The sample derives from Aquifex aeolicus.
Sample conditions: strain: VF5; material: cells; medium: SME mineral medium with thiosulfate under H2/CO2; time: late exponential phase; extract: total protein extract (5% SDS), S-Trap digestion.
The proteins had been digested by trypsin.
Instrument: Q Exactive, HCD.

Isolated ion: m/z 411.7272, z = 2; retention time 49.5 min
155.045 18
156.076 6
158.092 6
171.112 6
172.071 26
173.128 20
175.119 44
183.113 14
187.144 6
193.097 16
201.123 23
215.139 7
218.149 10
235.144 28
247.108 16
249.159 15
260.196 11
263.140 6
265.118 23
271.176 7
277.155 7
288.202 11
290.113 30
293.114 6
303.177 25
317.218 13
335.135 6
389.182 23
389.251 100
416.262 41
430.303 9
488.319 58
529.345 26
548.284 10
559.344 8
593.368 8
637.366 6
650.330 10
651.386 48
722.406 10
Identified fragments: 155.045 = b2-NH3; 158.092 = y1-NH3; 172.071 = b2; 173.128 = int VT-CO; 175.119 = y1; 183.113 = int VT-H2O; 187.144 = int TL-CO; 201.123 = int VT; 215.139 = int TL; 235.144 = int YV-CO; 263.140 = int YV; 271.176 = y2-NH3; 288.202 = y2; 335.135 = b3; 389.251 = y3; 488.319 = y4; 651.386 = y5
Top hit: GNYVTLR
Reliability: secure, 99%
Theoretical neutral mass: 821.4396 Da; Stretches of unproven order: G1-N2